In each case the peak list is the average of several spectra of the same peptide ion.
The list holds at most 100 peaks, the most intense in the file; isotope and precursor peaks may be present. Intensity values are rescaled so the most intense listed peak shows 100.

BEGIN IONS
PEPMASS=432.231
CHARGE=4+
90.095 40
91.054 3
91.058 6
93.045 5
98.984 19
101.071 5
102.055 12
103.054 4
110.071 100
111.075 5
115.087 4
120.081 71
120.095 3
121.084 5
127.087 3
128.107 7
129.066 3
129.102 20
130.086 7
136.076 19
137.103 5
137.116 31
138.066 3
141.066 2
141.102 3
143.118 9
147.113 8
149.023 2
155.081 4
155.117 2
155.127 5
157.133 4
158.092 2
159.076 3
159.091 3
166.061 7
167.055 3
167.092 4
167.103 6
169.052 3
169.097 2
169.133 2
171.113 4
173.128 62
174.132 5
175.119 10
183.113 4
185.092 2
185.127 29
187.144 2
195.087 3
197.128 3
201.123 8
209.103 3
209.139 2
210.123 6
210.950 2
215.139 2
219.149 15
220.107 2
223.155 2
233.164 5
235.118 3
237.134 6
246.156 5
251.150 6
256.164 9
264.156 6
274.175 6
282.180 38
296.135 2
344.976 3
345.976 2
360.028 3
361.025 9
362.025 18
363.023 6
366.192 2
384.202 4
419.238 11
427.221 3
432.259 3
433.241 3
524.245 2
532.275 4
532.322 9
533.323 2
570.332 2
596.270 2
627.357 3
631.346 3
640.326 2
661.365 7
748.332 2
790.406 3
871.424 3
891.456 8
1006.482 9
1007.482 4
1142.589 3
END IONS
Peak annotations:
185.127,y1 +R[+10.0083]
282.180,y2 +P
419.238,y3 +H
210.123,y3++
532.322,y4 +L
661.365,y5 +E
790.406,y6 +E
891.456,y7 +T
1006.482,y8 +D
1142.589,y9 +K[+8.0142]
640.326,y10++ +H
427.221,y10+++
201.123,b2 +SL
183.113,b2-H2O
173.128,a2
209.139,internal VH-CO
223.155,internal LH-CO
235.118,internal HP
237.134,internal VH
251.150,internal LH
274.175,internal HK[+8.0142]
384.202,internal FVH
102.055,imm(E)
110.071,imm(H)
120.081,imm(F)
111.075,imm(H) isotope
121.084,imm(F) isotope
174.132,a2 isotope
533.323,y4 isotope
1007.482,y8 isotope
ID: SLFVHK[+8.0142]DTEELHPR[+10.0083], 99%
Mods: a heavy SILAC label on K6 and a heavy SILAC label on R14; Chemical formula: C64[13C]12H118N16[15N]6O23; Calculated monoisotopic mass: 1724.8965 Da; Protein match: Isoleucine--tRNA ligase (ileS, P00956); Position in protein: 475-488; Order taken from the database: S1-L2, F3-V4

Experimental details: Sample organism: Escherichia coli. Dissociation method: HCD.